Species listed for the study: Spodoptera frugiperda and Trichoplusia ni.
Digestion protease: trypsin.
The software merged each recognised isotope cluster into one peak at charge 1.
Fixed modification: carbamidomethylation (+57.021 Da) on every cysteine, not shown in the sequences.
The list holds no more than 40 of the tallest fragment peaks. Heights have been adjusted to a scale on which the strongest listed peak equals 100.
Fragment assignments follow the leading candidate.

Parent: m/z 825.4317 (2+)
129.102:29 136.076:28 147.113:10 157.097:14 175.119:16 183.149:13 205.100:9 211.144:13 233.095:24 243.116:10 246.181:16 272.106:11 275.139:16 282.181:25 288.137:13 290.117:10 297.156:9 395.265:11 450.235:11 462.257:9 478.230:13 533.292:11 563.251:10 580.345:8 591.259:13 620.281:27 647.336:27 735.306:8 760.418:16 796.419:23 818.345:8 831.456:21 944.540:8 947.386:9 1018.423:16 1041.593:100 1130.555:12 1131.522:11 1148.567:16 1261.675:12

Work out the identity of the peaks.
147.113 [y1 +K]; 246.181 [y2 +V]; 462.257 [y4 +TD]; 533.292 [y5 +A]; 647.336 [y6 +N]; 760.418 [y7 +I]; 831.456 [y8 +A]; 944.540 [y9 +L]; 1041.593 [y10 +P]; 1261.675 [y12 +GY]; 157.097 [b2 +GV]; 288.137 [b3 +M]; 591.259 [b6-H2O]; 129.102 [a2]; 183.149 [int(PL-CO)]; 205.100 [int(MT-CO)]; 211.144 [int(PL)]; 233.095 [int(MT)]; 272.106 [int(MTG-H2O)]; 282.181 [int(PLA)]; 290.117 [int(MTG)]; 395.265 [int(PLAI)]; 580.345 [int(PLAINA)]; 136.076 [Imm-Y]

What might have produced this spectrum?
  GVMTGYPLAINATDVK (very high)

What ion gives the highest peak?
The identity of the m/z 1041.593 peak is y10: the last 10 residues (PLAINATDVK), charge 1+.

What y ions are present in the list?
y1, y2, y4, y5, y6, y7, y8, y9, y10 and y12.

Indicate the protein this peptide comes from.
Multifunctional methyltransferase subunit TRM112-like protein (LOC118272842, A0A9R0D9H8, Spodoptera frugiperda), residues 16 to 31.